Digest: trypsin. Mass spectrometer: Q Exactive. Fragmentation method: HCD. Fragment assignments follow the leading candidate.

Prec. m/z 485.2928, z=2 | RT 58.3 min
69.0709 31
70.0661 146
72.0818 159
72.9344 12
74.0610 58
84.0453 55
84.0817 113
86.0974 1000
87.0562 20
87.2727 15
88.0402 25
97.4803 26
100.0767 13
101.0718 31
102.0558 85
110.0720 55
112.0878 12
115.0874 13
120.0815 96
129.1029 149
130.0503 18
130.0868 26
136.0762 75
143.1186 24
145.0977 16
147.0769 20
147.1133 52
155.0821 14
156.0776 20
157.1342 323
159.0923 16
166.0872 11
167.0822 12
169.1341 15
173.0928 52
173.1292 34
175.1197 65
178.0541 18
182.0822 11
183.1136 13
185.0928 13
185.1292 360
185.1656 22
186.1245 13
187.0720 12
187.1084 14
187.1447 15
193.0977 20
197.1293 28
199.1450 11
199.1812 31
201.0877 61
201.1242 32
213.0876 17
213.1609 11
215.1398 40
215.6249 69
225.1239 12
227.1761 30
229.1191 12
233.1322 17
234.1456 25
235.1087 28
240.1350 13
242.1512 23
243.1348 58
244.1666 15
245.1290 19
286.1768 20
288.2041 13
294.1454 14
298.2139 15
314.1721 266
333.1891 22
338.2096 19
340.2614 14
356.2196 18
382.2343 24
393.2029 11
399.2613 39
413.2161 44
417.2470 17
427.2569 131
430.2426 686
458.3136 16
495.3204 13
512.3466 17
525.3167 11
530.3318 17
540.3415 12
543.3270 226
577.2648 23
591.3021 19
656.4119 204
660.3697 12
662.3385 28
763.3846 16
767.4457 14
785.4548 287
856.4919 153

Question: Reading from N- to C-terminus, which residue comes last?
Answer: Lysine, symbol K.

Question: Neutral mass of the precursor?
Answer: 968.571 Da, calculated as (m/z − 1.00728) × 2.

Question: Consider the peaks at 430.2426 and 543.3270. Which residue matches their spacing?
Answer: Between the peaks lies a gap of 113.0844, matching leucine or isoleucine (L/I), for which the residue mass is 113.0841.

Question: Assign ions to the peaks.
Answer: imm(P) = 70.0661, imm(E-H2O) = 84.0453, imm(K-NH3) = 84.0817, imm(L/I) = 86.0974, imm(E) = 102.0558, y1-H2O+ = 129.1029, y1-NH3+ = 130.0868, y1+ = 147.1133, a2+ = 157.1342, imm(W) = 159.0923, int AE-CO = 173.0928, b2+ = 185.1292, int LL-CO = 199.1812, int AE = 201.0877, int EL-CO = 215.1398, int EL-H2O = 225.1239, int LL = 227.1761, int EL = 243.1348, a3+ = 286.1768, b3+ = 314.1721, y2+ = 333.1891, int ELL-H2O = 338.2096, int ELL = 356.2196, a4+ = 399.2613, y3-NH3+ = 413.2161, b4+ = 427.2569, y3+ = 430.2426, a5+ = 512.3466, y4-H2O+ = 525.3167, b5+ = 540.3415, y4+ = 543.3270, y5+ = 656.4119, y6-H2O+ = 767.4457, y6+ = 785.4548, y7+ = 856.4919

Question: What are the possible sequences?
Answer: LAELLPWK
Posterior probability: 99%